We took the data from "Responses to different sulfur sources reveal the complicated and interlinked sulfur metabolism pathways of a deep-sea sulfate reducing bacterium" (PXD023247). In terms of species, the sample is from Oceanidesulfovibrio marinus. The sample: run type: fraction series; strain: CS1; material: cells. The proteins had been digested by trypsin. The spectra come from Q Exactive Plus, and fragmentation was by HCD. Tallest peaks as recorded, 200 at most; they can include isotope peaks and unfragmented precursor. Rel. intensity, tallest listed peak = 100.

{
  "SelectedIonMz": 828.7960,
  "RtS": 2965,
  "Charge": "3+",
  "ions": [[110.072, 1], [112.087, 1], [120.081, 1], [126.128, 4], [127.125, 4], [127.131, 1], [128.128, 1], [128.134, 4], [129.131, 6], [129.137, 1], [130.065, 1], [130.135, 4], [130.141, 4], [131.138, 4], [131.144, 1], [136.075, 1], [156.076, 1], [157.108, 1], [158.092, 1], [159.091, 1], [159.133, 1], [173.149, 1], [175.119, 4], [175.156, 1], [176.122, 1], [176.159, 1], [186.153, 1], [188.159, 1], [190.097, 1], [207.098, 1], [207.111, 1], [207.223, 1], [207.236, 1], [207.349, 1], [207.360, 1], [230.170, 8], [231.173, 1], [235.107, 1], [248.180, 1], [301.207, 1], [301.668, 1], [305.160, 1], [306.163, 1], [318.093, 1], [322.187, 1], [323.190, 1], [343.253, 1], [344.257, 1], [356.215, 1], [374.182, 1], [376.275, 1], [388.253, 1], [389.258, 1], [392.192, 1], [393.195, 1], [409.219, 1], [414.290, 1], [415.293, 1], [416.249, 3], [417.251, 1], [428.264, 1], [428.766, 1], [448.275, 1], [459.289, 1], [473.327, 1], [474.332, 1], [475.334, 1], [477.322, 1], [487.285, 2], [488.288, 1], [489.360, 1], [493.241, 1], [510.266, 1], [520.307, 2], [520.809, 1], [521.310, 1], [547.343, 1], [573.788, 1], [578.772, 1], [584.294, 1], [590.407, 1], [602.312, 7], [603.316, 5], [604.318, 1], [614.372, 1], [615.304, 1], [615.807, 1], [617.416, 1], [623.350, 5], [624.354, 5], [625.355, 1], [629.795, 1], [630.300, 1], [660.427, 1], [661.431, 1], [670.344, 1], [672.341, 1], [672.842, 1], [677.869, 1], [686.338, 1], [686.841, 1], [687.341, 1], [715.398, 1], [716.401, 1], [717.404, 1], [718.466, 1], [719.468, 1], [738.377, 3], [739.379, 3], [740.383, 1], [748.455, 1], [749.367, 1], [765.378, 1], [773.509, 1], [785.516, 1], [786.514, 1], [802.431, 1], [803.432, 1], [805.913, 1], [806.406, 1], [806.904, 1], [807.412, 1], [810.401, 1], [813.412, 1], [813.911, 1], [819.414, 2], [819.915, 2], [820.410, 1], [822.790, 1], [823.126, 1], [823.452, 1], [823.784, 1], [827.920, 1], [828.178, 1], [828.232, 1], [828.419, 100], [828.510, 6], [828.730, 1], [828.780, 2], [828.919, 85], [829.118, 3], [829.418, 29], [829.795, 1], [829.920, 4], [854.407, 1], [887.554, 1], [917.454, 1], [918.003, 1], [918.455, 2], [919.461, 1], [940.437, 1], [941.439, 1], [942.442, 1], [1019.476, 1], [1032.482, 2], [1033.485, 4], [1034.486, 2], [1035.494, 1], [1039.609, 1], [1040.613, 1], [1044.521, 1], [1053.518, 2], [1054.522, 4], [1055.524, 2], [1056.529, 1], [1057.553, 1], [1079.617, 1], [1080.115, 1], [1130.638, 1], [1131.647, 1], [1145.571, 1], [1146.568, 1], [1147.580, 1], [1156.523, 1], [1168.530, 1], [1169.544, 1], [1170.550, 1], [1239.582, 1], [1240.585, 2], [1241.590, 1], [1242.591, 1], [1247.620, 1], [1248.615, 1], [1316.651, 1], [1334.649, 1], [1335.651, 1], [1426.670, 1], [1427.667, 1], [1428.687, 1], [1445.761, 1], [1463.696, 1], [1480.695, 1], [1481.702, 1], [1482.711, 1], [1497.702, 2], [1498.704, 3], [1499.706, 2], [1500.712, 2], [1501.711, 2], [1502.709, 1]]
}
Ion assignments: 376.275 (y1+); 477.322 (y2+); 590.407 (y3+); 718.466 (y4+); 428.264 (y5++); 1039.609 (y7+); 520.307 (y7++); 677.869 (y9++); 301.207 (b1+); 448.275 (b2+); 547.343 (b3+); 660.427 (b4+); 773.509 (b5+); 887.554 (b6+); 1130.638 (b8+); 1445.761 (b10+); 822.790 (precursor-H2O+++); 110.072 (H immonium); 120.081 (F immonium); 159.091 (W immonium); 230.170 (tag ion); 126.128 (reporter ion); 127.125 (reporter ion); 127.131 (reporter ion); 128.128 (reporter ion); 128.134 (reporter ion); 129.131 (reporter ion); 129.137 (reporter ion); 130.135 (reporter ion); 130.141 (reporter ion); 131.138 (reporter ion); 131.144 (reporter ion); 231.173 (tag ion iso1); 428.766 (y5++ iso1); 520.809 (y7++ iso1); 521.310 (y7++ iso2); 661.431 (b4+ iso1); 719.468 (y4+ iso1); 823.126 (precursor-H2O+++ iso1); 1040.613 (y7+ iso1); 1131.647 (b8+ iso1)
Candidates:
* [TMT6plex]-AFVLLNQDWEPSHQLTK[TMT6plex] (90%)
Formula: C109[13C]8H180N26[15N]2O31
Calculated monoisotopic mass: 2483.3578 Da
Error: +3.4 ppm
Protein match: Acetate--CoA ligase (acs, A0ABX6NGL9)
Position in protein: 585-601
Stretches of unproven order: Q7-D8, W9-E10, P11-S12